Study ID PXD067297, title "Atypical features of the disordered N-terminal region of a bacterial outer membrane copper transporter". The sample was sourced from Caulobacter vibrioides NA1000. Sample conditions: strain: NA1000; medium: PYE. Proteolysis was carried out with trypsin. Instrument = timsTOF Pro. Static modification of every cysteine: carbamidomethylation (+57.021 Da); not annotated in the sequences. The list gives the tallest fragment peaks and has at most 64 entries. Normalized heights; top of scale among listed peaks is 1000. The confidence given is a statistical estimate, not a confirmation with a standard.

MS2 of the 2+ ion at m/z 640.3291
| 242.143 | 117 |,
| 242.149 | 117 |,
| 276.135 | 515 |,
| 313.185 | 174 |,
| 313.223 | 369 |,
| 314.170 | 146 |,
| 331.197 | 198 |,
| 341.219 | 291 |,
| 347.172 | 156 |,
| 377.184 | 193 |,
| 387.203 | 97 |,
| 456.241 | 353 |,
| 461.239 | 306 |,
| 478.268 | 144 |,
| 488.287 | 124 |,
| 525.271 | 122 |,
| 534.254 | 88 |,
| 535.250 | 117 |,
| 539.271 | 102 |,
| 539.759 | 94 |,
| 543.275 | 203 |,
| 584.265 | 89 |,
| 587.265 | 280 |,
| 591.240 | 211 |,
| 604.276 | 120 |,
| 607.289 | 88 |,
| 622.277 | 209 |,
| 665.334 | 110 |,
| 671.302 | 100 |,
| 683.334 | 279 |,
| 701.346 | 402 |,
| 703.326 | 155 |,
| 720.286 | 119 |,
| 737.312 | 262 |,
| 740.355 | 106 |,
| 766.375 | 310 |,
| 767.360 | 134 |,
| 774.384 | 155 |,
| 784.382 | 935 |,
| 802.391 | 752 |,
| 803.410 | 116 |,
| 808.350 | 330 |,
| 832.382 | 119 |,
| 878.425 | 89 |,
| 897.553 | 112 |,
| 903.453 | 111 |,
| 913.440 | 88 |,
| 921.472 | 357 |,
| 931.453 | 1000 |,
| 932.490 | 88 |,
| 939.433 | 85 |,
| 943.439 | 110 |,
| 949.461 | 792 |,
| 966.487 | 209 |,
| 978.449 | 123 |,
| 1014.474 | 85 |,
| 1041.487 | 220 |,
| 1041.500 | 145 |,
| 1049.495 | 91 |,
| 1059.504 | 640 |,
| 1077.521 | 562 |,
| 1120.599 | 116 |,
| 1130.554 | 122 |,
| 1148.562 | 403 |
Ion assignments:
  331.197 y3+ +QAL
  478.268 y4+ +F
  939.433 y9+
  242.149 b3+ +LGA
  341.219 b4+ +V
  456.241 b5+ +D
  543.275 b6+ +S
  701.346 b8+ +GT
  802.391 b9+ +T
  949.461 b10+ +F
  1077.521 b11+ +Q
  1148.562 b12+ +A
  313.185 y3-H2O+
  314.170 y3-NH3+
  461.239 y4-NH3+
  525.271 b6-H2O+
  683.334 b8-H2O+
  784.382 b9-H2O+
  931.453 b10-H2O+
  1059.504 b11-H2O+
  1130.554 b12-H2O+
  313.223 a4+
  921.472 a10+
  276.135 FQ internal
  347.172 FQA internal
  377.184 TFQ internal
Best match: LGAVDSGTTFQAL 99%
Elemental formula: C56H90N14O20
Calculated mass: 1278.6456 Da
Mass error: -1.5 ppm
Share of listed intensity explained: 64%
Bond coverage: 9 of 12
Precursor neutral mass: 1278.644 Da
Order taken from the database: L1-A3, G7-T8